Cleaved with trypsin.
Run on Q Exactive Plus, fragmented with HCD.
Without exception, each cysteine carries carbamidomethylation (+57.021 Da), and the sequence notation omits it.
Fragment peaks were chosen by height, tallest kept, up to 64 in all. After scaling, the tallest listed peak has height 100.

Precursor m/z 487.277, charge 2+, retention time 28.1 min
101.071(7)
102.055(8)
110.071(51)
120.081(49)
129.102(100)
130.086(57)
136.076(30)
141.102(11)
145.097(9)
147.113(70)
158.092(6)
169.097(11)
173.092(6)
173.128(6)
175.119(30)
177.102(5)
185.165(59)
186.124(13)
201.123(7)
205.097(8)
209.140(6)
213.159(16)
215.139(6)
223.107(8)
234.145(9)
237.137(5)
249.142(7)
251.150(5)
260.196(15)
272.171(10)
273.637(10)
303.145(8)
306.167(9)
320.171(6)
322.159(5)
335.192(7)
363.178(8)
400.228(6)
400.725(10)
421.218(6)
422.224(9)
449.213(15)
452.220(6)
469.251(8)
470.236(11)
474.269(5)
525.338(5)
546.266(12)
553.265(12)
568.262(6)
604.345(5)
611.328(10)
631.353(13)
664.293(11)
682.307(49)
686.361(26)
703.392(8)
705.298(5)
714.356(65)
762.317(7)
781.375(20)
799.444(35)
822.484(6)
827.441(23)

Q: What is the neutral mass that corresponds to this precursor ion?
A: From (m/z − 1.00728) × 2 we get 972.539 Da.

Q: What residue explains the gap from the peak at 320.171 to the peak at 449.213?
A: The gap amounts to 129.042; the matching residue is glutamate (E) at residue mass 129.043.

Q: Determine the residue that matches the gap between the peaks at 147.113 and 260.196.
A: gap=113.083; residue=leucine or isoleucine (L/I); residue mass=113.084

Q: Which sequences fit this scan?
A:
* YREPPALK (99%)

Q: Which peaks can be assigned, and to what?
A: y1-H2O (129.102) | y1 (147.113) | b6 (714.356) | y1-NH3 (130.086) | a7 (799.444) | imm. Y (136.076) | a6 (686.361) | b7 (827.441) | y2 (260.196) | b3 (449.213) | b4 (546.266) | b4^2+ (273.637) | imm. E (102.055) | b2-NH3 (303.145) | a3 (421.218) | b2 (320.171) | y5 (525.338) | b5^2+ (322.159)

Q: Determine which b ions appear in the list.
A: b2, b3, b4, b5, b6 and b7.

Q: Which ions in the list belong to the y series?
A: y1, y2 and y5.

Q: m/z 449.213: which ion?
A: The ion b3 gives the peak at m/z 449.213; it corresponds to the first 3 residues (YRE), charge 1+.